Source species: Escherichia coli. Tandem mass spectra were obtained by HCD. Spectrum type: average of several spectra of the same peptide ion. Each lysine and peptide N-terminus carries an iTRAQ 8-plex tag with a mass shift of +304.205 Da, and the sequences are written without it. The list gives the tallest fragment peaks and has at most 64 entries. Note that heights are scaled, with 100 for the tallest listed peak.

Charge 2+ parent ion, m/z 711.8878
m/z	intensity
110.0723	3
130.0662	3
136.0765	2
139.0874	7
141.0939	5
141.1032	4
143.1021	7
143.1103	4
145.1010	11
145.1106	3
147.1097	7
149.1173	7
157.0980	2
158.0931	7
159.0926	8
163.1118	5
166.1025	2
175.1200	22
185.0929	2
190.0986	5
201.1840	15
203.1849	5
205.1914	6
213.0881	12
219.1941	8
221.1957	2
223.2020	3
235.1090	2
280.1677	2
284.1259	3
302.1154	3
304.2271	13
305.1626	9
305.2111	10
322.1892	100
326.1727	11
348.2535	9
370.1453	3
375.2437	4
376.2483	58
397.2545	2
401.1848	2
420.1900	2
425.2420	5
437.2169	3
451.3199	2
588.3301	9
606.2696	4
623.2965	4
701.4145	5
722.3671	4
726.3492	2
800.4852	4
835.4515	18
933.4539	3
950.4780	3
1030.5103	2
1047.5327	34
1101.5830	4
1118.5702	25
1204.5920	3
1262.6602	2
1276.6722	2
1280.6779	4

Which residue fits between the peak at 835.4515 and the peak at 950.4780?
The difference is 115.0265, which corresponds to aspartate (D), residue mass 115.0269.

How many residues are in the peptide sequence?
9 residues.

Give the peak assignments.
y1 +R 175.1200
y2 +F 322.1892
y3 +D 437.2169
y4 +W 623.2965
y5 +V 722.3671
y6 +I 835.4515
y7 +D 950.4780
y8 +P 1047.5327
b1 +A 376.2483
b3 +PD 588.3301
b4 +I 701.4145
b5 +V 800.4852
y1-NH3 158.0931
y2-NH3 305.1626
y3-NH3 420.1900
y4-NH3 606.2696
y7-NH3 933.4539
y8-NH3 1030.5103
a1 348.2535
internal PD-CO 185.0929
internal PD 213.0881
internal WD 302.1154
internal PDI 326.1727
internal VWD 401.1848
internal PDIV 425.2420
internal PDIVWD 726.3492
immonium W 159.0926
intact tag 305.2111

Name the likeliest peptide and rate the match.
{"APDIVWDFR": "almost certain, 99%"}

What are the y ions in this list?
y1, y2, y3, y4, y5, y6, y7 and y8.

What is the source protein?
Glutamate decarboxylase alpha (gadA, P69908), residues 255 to 263; the same sequence is also encoded elsewhere (other genes: 1).

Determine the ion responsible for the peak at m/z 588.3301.
Ion b3 is the peak at m/z 588.3301: the first 3 residues (APD), charge 1+.

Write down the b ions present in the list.
b1, b3, b4 and b5.